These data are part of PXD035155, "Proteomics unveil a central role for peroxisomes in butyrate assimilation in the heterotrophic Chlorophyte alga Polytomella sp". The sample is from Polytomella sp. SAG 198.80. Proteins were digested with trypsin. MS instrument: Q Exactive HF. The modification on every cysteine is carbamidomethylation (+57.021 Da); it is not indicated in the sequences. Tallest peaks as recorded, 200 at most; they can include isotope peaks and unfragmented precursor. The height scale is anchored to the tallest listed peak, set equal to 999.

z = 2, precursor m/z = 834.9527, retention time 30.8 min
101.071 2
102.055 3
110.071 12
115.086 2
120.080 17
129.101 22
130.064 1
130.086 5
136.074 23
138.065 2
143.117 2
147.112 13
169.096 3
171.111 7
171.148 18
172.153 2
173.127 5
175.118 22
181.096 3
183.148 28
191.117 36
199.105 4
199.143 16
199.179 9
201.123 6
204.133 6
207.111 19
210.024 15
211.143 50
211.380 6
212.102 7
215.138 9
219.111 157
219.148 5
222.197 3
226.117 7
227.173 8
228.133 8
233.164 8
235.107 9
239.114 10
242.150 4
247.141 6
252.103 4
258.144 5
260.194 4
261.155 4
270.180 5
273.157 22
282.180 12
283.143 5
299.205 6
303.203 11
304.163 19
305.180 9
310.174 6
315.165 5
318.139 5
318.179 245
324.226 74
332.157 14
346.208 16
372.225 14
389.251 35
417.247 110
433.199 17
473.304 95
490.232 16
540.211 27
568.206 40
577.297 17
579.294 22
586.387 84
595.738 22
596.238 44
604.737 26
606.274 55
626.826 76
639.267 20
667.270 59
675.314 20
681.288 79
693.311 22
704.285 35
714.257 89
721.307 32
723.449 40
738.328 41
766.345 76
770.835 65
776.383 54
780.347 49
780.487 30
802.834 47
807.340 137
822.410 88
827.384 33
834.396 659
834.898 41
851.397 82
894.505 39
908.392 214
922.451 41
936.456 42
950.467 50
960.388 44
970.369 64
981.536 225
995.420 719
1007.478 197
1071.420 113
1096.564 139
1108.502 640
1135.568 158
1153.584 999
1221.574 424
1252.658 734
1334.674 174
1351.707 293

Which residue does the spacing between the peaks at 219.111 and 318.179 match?
A difference of 99.068 is observed; it matches valine (V), residue mass 99.068.

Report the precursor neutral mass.
That works out to 1667.891 Da: (m/z − 1.00728) × 2.

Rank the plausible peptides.
  AFVVVGDSNGHIGLGVK - very strong

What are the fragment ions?
110.071 imm. H, 120.080 imm. F, 129.101 y1-H2O, 130.086 y1-NH3, 143.117 internal IG-CO, 147.112 y1, 171.111 internal IG, 171.148 internal VV-CO, 172.153 internal VV-CO isotope, 191.117 a2, 199.143 internal VV, 219.111 b2, 219.148 internal FV-CO, 228.133 internal GLG, 247.141 internal FV, 270.180 internal LGV, 303.203 y3, 318.179 b3, 346.208 internal FVV, 389.251 a4, 417.247 b4, 473.304 y5, 577.297 y12++, 586.387 y6, 626.826 y13++, 723.449 y7, 894.505 y9, 981.536 y10, 1096.564 y11, 1135.568 y12-H2O, 1153.584 y12, 1252.658 y13, 1334.674 y14-NH3, 1351.707 y14
Probable second peptide in the scan: YAPLLLSTGTSEEER (2+), giving 175.118 y1, 235.107 b2, 332.157 b3, 433.199 y3, 807.340 y7, 908.392 y8, 995.420 y9, 1108.502 y10